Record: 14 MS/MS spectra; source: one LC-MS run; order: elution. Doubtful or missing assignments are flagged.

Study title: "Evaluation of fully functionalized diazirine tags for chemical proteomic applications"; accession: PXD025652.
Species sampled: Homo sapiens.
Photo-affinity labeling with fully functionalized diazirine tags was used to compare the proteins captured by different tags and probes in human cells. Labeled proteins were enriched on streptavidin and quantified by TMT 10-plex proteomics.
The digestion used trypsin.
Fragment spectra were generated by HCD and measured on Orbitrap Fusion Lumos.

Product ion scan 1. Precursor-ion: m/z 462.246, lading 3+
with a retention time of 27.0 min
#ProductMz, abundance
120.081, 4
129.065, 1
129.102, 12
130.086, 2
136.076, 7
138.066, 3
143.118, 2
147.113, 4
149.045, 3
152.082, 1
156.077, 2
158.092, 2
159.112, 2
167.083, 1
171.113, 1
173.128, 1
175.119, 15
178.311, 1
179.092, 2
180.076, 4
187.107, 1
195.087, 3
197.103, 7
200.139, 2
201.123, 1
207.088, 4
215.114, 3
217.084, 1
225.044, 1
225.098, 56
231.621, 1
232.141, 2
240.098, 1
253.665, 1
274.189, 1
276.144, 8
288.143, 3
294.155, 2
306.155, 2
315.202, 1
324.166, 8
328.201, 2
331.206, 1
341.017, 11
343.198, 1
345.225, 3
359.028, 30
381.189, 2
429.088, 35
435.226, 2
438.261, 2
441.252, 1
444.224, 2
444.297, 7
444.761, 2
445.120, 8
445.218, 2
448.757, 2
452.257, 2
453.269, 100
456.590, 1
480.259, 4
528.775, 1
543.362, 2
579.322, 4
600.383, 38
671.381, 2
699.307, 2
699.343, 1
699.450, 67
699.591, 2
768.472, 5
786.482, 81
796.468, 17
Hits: unidentified
Observed mass: 1383.716 Da
Seems to contain ions of: HSVGVVIGR [z=2] - y1 175.119, b2 225.098, y2 232.141, b3 324.166, y3 345.225, b4 381.189, b5 480.259, y5 543.362, b6 579.322, y6 600.383, y7 699.450, y8 786.482

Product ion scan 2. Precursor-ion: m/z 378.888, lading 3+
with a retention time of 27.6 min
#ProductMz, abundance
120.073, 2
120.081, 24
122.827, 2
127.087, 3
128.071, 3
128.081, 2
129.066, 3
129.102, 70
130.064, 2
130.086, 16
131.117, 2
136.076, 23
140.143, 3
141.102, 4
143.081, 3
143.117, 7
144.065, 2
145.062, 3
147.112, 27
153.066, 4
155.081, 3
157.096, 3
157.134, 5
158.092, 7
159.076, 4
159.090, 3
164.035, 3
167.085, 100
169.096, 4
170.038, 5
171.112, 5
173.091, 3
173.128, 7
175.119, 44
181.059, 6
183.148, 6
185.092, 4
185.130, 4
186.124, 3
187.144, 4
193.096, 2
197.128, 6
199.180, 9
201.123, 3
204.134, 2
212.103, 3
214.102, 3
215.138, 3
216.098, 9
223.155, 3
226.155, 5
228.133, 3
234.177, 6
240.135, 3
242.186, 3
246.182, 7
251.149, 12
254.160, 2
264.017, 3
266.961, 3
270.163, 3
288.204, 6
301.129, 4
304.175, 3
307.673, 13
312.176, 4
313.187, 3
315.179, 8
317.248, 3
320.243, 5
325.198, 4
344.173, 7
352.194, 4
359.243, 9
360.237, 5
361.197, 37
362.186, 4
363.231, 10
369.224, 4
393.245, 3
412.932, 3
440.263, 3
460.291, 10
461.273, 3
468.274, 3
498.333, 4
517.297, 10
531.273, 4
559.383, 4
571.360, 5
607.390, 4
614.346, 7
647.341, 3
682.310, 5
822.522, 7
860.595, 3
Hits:
1. SQPSKTLFVK, tentative, 50%
Observed mass: 1133.642 Da
Ion assignments:
y1: 147.112
y2: 246.182
y3: 393.245
y3(2+): 197.128
y5: 607.390
y7: 822.522
y8(2+): 460.291
b2: 216.098
y1-H2O: 129.102
y1-NH3: 130.086
y6-H2O(2+): 359.243
F immonium: 120.081

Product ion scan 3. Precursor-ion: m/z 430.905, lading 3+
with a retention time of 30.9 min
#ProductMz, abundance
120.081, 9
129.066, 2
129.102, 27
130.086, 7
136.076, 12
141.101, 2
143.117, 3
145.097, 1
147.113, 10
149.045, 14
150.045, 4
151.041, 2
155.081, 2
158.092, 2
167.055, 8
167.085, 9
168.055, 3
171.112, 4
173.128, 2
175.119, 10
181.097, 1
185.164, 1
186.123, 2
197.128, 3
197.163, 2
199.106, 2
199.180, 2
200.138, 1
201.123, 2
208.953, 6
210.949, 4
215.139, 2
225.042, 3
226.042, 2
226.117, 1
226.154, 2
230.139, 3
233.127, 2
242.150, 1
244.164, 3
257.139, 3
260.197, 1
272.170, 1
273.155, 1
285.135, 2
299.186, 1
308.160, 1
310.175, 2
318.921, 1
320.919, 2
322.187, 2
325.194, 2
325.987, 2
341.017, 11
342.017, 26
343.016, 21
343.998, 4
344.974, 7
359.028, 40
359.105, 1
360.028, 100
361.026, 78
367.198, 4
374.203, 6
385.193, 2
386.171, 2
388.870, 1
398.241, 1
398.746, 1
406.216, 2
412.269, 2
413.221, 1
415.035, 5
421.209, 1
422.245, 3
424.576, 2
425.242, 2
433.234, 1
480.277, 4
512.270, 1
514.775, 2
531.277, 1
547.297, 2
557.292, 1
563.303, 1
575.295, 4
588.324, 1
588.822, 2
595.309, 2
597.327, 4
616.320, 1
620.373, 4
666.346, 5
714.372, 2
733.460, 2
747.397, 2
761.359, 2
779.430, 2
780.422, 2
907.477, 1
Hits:
1. PTGKQLADIGYK, good, 90%
Chemical formula: C58H95N15O18 | Matched intensity: 16% | Cleavages seen: 10 of 11 | Species: Homo sapiens | Observed mass: 1289.693 Da | Order not shown by the fragments: G3-K4
Ion assignments:
y1: 147.113
y2: 310.175
y3: 367.198
y4: 480.277
y5: 595.309
y6: 666.346
y7: 779.430
y8: 907.477
y11(2+): 597.327
b2: 199.106
b8(2+): 406.216
y1-H2O: 129.102
y1-NH3: 130.086
y11-H2O(2+): 588.324
y11-NH3(2+): 588.822
b2-H2O: 181.097
a2: 171.112
Y immonium: 136.076

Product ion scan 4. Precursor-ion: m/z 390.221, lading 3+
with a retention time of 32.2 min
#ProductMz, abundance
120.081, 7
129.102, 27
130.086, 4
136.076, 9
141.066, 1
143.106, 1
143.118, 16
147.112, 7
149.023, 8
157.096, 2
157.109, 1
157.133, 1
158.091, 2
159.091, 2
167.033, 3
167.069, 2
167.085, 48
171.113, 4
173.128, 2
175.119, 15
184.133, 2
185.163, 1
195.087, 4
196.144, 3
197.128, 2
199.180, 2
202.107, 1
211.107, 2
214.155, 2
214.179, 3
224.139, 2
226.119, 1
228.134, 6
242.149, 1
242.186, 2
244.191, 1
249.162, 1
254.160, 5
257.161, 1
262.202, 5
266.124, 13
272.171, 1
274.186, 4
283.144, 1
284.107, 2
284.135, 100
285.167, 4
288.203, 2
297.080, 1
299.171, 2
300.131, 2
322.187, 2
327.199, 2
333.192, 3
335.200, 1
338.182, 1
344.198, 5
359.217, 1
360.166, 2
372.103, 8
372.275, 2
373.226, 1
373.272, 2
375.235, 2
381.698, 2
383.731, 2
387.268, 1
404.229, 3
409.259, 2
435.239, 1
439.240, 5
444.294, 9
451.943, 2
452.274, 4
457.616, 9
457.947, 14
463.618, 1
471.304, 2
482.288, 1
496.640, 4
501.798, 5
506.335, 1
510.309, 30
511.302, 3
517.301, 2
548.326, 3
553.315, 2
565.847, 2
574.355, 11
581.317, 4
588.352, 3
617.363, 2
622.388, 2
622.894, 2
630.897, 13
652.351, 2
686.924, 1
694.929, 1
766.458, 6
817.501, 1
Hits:
1. RQPGAAALAWK, good, 90%
Chemical formula: C53H85N17O13 | Matched intensity: 12% | Cleavages seen: 7 of 10 | Species: Homo sapiens | Observed mass: 1167.641 Da | Order not shown by the fragments: R1-Q2, P3-G4
Ion assignments:
y1: 147.112
y2: 333.192
y3: 404.229
y5: 588.352
b2: 285.167
b4: 439.240
b6: 581.317
b7: 652.351
y1-H2O: 129.102
y1-NH3: 130.086
W immonium: 159.091
Probably mixed in: AVQLKPRPPQGLVR [z=4] - b2 171.113, y1 175.119, y2 274.186, b3 299.171, y3 387.268, y4 444.294, y7 766.458

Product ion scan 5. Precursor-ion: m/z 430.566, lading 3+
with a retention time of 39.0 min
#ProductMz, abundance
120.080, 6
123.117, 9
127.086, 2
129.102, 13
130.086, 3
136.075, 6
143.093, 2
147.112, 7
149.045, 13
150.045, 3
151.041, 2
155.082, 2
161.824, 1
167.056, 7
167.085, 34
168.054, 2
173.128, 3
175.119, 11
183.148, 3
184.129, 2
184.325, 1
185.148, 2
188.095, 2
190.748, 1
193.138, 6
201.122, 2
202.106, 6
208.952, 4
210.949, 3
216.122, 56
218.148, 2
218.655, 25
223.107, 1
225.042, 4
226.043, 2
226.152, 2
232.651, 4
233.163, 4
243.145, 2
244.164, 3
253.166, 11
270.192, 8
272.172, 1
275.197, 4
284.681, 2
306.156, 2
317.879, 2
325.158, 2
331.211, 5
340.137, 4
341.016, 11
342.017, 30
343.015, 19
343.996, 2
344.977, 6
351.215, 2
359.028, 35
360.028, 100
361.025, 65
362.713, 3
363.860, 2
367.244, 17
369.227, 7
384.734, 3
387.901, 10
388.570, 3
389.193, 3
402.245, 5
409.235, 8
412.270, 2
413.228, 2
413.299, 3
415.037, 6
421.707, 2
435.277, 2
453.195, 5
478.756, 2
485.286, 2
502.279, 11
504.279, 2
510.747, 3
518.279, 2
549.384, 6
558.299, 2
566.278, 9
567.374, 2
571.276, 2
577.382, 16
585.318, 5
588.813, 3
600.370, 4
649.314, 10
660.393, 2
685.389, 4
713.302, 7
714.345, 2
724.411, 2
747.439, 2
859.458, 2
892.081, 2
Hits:
1. LRPPIM[Oxidation]IM[Oxidation]MR, fair, 70%
2. LRPPIM[Oxidation]IMM[Oxidation]R, speculative, 15%
Species: Homo sapiens | Observed mass: 1288.676 Da
Ion assignments, taking the likeliest candidate:
y1: 175.119
y2: 306.156
y3: 453.195
y4: 566.278
y5: 713.302
y8(2+): 510.747
y9(2+): 588.813
b2: 270.192
b3: 367.244
b3(2+): 184.129
b4(2+): 232.651
b5: 577.382
b6: 724.411
b6(2+): 362.713
b9(2+): 558.299
y3-CH4SO: 389.193
y4-CH4SO: 502.279
y5-CH4SO: 649.314
y7-CH4SO: 859.458
y8-CH4SO(2+): 478.756
b2-NH3: 253.166
b2-NH3(2+): 127.086
a5: 549.384
prec-CH4SO(3+): 409.235

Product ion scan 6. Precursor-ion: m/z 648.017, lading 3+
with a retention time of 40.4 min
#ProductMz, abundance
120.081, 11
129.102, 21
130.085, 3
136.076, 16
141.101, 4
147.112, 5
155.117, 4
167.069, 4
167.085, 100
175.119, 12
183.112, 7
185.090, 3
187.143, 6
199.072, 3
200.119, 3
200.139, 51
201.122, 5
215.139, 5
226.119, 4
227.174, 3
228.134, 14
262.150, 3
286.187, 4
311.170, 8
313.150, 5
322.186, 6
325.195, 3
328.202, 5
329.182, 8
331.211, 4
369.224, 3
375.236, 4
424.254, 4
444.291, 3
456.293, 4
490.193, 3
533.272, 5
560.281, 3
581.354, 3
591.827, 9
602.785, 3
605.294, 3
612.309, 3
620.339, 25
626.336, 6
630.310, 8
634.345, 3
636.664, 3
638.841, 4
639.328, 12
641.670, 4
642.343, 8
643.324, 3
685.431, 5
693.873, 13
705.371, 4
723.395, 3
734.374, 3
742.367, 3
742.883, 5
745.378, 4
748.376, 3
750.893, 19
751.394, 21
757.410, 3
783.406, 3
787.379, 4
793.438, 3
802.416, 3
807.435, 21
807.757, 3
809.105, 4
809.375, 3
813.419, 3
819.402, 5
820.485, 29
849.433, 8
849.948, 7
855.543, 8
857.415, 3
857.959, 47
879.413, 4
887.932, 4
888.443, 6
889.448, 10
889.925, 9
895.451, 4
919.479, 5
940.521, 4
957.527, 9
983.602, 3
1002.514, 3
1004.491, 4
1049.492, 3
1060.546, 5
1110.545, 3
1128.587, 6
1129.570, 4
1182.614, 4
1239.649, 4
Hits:
1. NITLNFGPQHPAAHGVLR, firm, 99%
Chemical formula: C87H136N28O23 | Matched intensity: 43% | Cleavages seen: 11 of 17 | Species: Homo sapiens | Observed mass: 1941.029 Da | Order not shown by the fragments: N1-I2, P8-Q9, P11-A13, G15-L17
Ion assignments:
y1: 175.119
y4: 444.291
y5: 581.354
y8: 820.485
y9: 957.527
y11(2+): 591.827
y12(2+): 620.339
y13(2+): 693.873
y14(2+): 750.893
y15(2+): 807.435
y16(2+): 857.959
b2: 228.134
b3: 329.182
y9-NH3: 940.521
b3-H2O: 311.170
b4-H2O: 424.254
b16-NH3(2+): 819.402
a2: 200.139
prec-NH3(3+): 642.343
int IT-CO: 187.143
int IT: 215.139
int PQ: 226.119
F immonium: 120.081
y14(2+) iso1: 751.394

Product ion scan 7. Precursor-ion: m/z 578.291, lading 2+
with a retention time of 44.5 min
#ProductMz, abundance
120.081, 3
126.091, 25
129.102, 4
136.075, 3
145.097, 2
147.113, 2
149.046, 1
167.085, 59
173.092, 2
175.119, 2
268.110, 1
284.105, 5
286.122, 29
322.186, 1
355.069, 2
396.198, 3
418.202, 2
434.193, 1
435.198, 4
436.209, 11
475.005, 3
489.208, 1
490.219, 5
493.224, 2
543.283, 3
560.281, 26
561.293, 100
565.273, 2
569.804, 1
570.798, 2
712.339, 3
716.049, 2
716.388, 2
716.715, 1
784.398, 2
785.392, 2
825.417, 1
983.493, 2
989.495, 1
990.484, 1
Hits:
1. TAGTLFGEGFR, fair, 80%
Observed mass: 1154.567 Da
Ion assignments:
y1: 175.119
y2: 322.186
y5: 565.273
y6: 712.339
y7: 825.417
y9: 983.493
b2: 173.092
a2: 145.097
F immonium: 120.081

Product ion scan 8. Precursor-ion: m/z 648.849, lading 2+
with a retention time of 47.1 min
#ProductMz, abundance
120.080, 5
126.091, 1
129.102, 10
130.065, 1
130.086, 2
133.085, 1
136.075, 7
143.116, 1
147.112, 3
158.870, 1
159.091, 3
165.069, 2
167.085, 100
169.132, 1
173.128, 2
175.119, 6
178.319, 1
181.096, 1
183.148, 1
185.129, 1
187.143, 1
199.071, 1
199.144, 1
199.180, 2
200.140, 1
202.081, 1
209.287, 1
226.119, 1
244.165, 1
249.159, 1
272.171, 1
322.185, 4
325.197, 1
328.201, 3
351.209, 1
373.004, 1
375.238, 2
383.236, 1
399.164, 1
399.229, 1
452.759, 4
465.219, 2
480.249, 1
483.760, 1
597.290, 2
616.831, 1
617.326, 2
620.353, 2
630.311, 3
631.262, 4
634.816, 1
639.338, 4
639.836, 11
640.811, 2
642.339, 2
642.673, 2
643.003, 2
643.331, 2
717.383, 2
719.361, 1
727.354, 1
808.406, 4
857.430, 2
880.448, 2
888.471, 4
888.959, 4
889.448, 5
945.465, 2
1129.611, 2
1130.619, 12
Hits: none found
Observed mass: 1295.683 Da

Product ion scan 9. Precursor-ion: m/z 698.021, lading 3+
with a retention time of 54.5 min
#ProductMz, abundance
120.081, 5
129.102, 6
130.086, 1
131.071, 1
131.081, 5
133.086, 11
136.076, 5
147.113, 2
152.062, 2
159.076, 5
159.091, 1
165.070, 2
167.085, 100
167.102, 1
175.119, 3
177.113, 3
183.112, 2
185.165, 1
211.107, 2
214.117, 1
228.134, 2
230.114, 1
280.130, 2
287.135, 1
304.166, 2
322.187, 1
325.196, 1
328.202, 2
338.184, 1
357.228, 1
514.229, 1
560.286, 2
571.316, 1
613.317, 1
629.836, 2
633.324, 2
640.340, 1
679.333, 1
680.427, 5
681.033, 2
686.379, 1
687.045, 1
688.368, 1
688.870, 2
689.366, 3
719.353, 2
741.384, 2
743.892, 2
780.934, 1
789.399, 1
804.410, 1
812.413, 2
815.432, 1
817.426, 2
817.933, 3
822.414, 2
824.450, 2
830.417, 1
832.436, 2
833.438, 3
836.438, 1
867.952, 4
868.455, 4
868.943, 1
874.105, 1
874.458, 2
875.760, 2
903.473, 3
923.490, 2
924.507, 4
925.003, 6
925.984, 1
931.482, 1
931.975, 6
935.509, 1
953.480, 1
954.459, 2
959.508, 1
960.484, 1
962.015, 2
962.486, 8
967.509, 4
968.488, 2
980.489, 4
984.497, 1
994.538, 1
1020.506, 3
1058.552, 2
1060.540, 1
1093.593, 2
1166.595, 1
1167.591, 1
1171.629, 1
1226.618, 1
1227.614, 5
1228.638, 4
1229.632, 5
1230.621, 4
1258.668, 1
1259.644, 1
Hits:
1. SAAGATFDLSLFVAQKM[Oxidation]YR, firm, 99%
Chemical formula: C94H146N24O28S | Matched intensity: 21% | Cleavages seen: 16 of 18 | Species: Homo sapiens | Observed mass: 2091.041 Da | Order not shown by the fragments: S1-A2, F12-V13
Ion assignments:
y1: 175.119
y2: 338.184
y4: 613.317
y5: 741.384
y6: 812.413
y8: 1058.552
y9: 1171.629
y10: 1258.668
y10(2+): 629.836
y11(2+): 686.379
y12(2+): 743.892
y13(2+): 817.426
y14(2+): 867.952
y15(2+): 903.473
y16(2+): 931.975
y17(2+): 967.509
b2: 159.076
b3: 230.114
b4: 287.135
b16(2+): 804.410
b17-H2O(2+): 868.943
a2: 131.081
F immonium: 120.081
Y immonium: 136.076
y13(2+) iso1: 817.933
y14(2+) iso1: 868.455

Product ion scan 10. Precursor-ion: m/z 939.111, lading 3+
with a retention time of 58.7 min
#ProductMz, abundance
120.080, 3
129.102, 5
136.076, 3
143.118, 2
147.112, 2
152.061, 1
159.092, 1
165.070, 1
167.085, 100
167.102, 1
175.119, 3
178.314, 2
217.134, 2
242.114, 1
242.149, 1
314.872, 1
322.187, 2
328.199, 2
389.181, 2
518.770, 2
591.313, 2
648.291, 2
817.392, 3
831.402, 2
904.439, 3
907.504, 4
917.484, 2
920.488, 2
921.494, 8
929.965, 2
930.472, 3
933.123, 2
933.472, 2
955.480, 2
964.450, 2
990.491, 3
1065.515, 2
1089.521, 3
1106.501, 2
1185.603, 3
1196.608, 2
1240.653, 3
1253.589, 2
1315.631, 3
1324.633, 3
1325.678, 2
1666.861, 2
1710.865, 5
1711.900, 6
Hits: no confident match
Observed mass: 2814.311 Da

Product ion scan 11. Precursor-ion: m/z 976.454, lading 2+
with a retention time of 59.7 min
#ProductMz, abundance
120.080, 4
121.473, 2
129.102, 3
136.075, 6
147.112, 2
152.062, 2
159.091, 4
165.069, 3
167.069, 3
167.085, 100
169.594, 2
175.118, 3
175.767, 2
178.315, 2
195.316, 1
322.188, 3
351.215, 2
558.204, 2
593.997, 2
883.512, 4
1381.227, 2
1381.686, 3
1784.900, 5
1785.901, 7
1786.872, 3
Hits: no confident match
Observed mass: 1950.893 Da

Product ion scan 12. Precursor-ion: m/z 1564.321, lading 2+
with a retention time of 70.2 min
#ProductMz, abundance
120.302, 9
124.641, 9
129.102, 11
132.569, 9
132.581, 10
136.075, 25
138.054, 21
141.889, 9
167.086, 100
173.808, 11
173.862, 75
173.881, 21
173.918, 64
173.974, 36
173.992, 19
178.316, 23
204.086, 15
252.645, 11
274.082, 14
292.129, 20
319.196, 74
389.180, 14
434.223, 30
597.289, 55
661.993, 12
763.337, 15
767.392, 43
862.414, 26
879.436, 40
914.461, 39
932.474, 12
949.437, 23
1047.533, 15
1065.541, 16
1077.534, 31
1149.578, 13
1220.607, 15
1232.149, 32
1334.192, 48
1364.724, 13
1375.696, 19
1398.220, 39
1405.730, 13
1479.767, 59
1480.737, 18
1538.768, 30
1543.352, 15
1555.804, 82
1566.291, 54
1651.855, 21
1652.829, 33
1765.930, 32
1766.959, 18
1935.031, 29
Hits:
1. GLYQGFNVSVQGIIIYRAAYFGIYDTAK, good, 90%
Chemical formula: C148H219N35O40 | Matched intensity: 41% | Cleavages seen: 12 of 27 | Species: Homo sapiens | Observed mass: 3126.627 Da | Order not shown by the fragments: G1-V8, S9-V10, G12-I14, R17-A19, G22-I23, T26-K28
Ion assignments:
y3: 319.196
y4: 434.223
y5: 597.289
y7: 767.392
y8: 914.461
y9: 1077.534
y12: 1375.696
y13: 1538.768
y14: 1651.855
y17: 1935.031
b8: 879.436
b10: 1065.541
y1-H2O: 129.102
b7-NH3: 763.337
b8-NH3: 862.414
b9-NH3: 949.437
b10-H2O: 1047.533
prec-NH3(2+): 1555.804
Y immonium: 136.075

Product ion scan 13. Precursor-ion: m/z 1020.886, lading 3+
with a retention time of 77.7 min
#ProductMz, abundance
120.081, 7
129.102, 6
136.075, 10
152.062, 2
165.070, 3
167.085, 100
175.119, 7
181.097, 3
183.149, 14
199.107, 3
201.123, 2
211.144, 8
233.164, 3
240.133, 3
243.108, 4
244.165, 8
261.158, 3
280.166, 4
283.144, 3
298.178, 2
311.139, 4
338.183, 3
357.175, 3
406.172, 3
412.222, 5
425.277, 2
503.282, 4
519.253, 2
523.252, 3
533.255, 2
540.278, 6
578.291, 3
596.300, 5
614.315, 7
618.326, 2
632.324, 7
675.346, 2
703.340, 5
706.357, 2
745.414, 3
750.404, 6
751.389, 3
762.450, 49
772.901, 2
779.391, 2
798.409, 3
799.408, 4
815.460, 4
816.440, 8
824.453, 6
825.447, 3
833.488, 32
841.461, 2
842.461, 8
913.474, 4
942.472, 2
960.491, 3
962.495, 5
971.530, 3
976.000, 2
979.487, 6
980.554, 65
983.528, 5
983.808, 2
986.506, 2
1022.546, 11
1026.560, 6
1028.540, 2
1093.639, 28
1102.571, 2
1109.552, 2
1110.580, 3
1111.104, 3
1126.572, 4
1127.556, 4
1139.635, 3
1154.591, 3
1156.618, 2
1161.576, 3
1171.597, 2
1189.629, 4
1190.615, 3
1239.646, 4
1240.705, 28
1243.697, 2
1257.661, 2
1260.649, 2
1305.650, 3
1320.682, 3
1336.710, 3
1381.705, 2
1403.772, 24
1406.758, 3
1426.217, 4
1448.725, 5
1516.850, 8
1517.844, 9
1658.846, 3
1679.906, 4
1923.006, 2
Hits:
1. EKSSTVPIPTVNQYLYFLFAPTLIYR, firm, 99%
Chemical formula: C147H222N32O39 | Matched intensity: 58% | Cleavages seen: 14 of 25 | Species: Homo sapiens | Observed mass: 3059.636 Da | Order not shown by the fragments: E1-T5, P7-I8, P9-V11, N12-Q13, P21-I24
Ion assignments:
y1: 175.119
y2: 338.183
y6: 762.450
y7: 833.488
y8: 980.554
y9: 1093.639
y10: 1240.705
y11: 1403.772
y12: 1516.850
y13: 1679.906
b5: 533.255
b6: 632.324
b8: 842.461
b11: 1139.635
b14(2+): 772.901
b2-H2O: 240.133
b6-H2O: 614.315
b8-H2O: 824.453
b10-H2O: 1022.546
b17-NH3(2+): 976.000
b21-H2O(2+): 1189.629
int PT-H2O: 181.097
int PI-CO: 183.149
int PT: 199.107
int TV: 201.123
int PI: 211.144
int FL-CO: 233.164
int NQ: 243.108
int FL: 261.158
int TVP-H2O: 280.166
int YF-CO: 283.144
int TVP: 298.178
int YF: 311.139
int NQY: 406.172
int PTLI: 425.277
int NQYL: 519.253
int PTVNQ: 540.278
int PTVNQY: 703.340
F immonium: 120.081
Y immonium: 136.075
y12 iso1: 1517.844

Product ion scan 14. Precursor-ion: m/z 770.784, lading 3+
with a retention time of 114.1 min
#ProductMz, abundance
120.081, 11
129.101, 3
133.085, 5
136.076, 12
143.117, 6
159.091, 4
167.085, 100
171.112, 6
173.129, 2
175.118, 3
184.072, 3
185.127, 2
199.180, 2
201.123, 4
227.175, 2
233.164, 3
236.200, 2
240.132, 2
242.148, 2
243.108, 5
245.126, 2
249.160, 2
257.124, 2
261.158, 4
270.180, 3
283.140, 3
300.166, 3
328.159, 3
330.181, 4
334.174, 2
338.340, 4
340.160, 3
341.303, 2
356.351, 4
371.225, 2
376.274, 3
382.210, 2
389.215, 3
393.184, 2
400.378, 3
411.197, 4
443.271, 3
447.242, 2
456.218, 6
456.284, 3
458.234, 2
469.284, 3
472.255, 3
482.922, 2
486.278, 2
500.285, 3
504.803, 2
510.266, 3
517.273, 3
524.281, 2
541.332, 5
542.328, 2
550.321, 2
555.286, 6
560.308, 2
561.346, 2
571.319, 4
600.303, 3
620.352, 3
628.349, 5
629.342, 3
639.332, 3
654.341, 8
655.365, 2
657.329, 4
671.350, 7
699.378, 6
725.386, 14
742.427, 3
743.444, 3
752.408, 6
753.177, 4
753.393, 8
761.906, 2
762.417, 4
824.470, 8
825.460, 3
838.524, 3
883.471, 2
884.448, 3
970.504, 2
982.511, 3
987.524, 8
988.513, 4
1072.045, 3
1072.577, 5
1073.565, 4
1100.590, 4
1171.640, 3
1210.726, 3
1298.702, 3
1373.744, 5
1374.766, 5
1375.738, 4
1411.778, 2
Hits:
1. AVVTGLLALSTLALYVAVVNVHS, firm, 99%
Chemical formula: C107H180N26O30 | Matched intensity: 22% | Cleavages seen: 14 of 22 | Species: Homo sapiens | Observed mass: 2309.330 Da | Order not shown by the fragments: A1-V2, G5-L6, L7-L9, S10-L12, N20-V21, H22-S23
Ion assignments:
y2: 243.108
y4: 456.218
y5: 555.286
y6: 654.341
y7: 725.386
y8: 824.470
y9: 987.524
y10: 1100.590
y11: 1171.640
b2: 171.112
b3: 270.180
b4: 371.225
b6: 541.332
b9: 838.524
b13: 1210.726
y9-NH3: 970.504
a2: 143.117
int YVA: 334.174
Y immonium: 136.076